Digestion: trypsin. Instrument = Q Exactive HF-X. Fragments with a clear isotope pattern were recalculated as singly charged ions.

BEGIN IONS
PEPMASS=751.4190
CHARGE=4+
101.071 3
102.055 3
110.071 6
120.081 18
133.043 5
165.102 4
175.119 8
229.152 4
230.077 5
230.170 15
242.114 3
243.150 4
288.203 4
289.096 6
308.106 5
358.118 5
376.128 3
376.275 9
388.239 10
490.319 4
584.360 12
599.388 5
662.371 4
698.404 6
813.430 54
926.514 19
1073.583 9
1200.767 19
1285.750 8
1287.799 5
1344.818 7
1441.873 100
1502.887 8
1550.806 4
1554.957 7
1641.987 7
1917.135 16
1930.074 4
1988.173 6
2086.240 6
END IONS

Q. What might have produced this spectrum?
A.
1. [TMT6plex]-ASPVNDIFC[Carbamidomethyl]QSLPGSPFK[TMT6plex]PLTLR | confident

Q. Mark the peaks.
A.
- 175.119: y1
- 288.203: y2
- 599.388: y5
- 1200.767: y8
- 1287.799: y9
- 1344.818: y10
- 1441.873: y11
- 1554.957: y12
- 1641.987: y13
- 1930.074: y15
- 388.239: b2
- 584.360: b4
- 698.404: b5
- 813.430: b6
- 926.514: b7
- 1073.583: b8
- 230.077: internal-ND
- 242.114: internal-PGS
- 289.096: internal-C[Carbamidomethyl]Q
- 308.106: internal-FC[Carbamidomethyl]
- 358.118: internal-C[Carbamidomethyl]QS-H2O
- 376.128: internal-C[Carbamidomethyl]QS
- 101.071: immonium Q
- 120.081: immonium F
- 133.043: immonium C(cam)
- 230.170: intact tag

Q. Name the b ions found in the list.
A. b2, b4, b5, b6, b7 and b8.

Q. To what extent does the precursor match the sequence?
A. Calculated m/z 751.4189 implies an error of +0.1 ppm.